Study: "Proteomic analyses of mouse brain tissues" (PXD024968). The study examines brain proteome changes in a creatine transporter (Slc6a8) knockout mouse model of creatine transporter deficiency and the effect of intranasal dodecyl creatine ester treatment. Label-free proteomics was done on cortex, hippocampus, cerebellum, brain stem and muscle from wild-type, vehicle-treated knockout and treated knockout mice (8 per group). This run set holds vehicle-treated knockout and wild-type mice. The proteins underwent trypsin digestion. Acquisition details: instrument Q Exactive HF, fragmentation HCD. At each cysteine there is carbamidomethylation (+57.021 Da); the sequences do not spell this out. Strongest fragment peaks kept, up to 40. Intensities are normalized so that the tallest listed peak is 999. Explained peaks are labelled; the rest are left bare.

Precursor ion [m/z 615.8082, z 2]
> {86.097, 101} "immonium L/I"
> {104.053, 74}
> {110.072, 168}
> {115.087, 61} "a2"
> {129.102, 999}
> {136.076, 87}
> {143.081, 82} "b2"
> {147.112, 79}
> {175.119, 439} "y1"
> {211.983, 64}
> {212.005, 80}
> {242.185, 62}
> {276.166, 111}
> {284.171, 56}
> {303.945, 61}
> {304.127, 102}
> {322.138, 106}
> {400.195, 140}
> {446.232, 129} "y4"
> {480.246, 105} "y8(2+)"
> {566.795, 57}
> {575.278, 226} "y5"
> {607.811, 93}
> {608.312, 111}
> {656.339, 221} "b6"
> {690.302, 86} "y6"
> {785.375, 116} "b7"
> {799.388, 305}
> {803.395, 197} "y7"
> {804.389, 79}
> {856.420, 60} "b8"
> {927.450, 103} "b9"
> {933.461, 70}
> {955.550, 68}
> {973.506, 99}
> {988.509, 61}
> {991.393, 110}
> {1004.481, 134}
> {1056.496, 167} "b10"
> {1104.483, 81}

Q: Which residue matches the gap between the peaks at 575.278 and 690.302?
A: The gap comes to 115.024. The residue that fits is aspartate (D), residue mass 115.027.

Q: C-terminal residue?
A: R, that is, arginine.

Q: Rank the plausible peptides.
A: AAERIDEAAER [0.99]

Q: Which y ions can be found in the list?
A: y1, y4, y5, y6, y7 and y8.

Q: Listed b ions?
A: b2, b6, b7, b8, b9 and b10.

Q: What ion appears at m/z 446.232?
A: Ion: y4. m/z: 446.232. Corresponds to the last 4 residues (AAER), charge 1+.

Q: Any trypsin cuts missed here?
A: Missed sites: 1, after R4.